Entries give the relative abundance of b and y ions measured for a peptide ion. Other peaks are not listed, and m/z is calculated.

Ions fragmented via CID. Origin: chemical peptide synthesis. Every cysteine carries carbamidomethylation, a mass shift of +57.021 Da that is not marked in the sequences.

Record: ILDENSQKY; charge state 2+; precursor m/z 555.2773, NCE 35
182.081 = 7 = y1
227.175 = 22 = b2
310.176 = 10 = y2
342.202 = 8 = b3
438.235 = 2 = y3
442.193 = 2 = y7++
464.740 = 9 = b8++
471.245 = 5 = b4
498.735 = 3 = y8++
525.267 = 6 = y4
585.288 = 4 = b5
639.310 = 8 = y5
672.320 = 2 = b6
768.352 = 11 = y6
800.378 = 13 = b7
883.379 = 100 = y7
928.473 = 17 = b8
996.463 = 10 = y8

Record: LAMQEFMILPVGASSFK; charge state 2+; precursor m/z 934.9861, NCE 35
381.213 = 1 = y3
444.228 = 1 = b4
468.245 = 3 = y4
573.270 = 4 = b5
596.304 = 8 = y6
695.372 = 1 = y7
720.339 = 6 = b6
777.405 = 3 = y14++
792.425 = 100 = y8
842.925 = 2 = y15++
851.379 = 15 = b7
905.509 = 65 = y9
964.463 = 35 = b8
1018.593 = 27 = y10
1077.547 = 45 = b9
1149.634 = 22 = y11
1273.668 = 4 = b11
1296.702 = 17 = y12
1401.727 = 3 = b13
1425.745 = 6 = y13
1488.759 = 2 = b14

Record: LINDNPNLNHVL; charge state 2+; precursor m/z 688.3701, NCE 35
227.175 = 7 = b2
231.170 = 2 = y2
341.218 = 6 = b3
355.203 = 2 = y6++
368.229 = 3 = y3
403.730 = 1 = y7++
456.245 = 12 = b4
460.751 = 3 = y8++
482.272 = 16 = y4
518.265 = 2 = y9++
570.288 = 18 = b5
573.289 = 16 = b10++
575.286 = 76 = y10++
595.356 = 10 = y5
622.823 = 100 = b11++
631.828 = 24 = y11++
667.341 = 7 = b6
709.399 = 4 = y6
781.384 = 4 = b7
806.452 = 64 = y7
894.468 = 6 = b8
920.495 = 25 = y8
1008.511 = 3 = b9
1035.522 = 12 = y9
1145.570 = 3 = b10
1149.565 = 53 = y10

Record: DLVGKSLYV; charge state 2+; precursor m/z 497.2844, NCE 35
229.118 = 49 = b2
281.150 = 17 = y2
328.187 = 38 = b3
357.213 = 1 = b7++
383.229 = 20 = y7++
385.208 = 4 = b4
394.234 = 3 = y3
438.745 = 29 = b8++
439.771 = 22 = y8++
481.266 = 10 = y4
513.303 = 6 = b5
600.335 = 1 = b6
609.361 = 7 = y5
666.382 = 100 = y6
713.419 = 25 = b7
765.451 = 90 = y7
876.483 = 54 = b8
878.535 = 1 = y8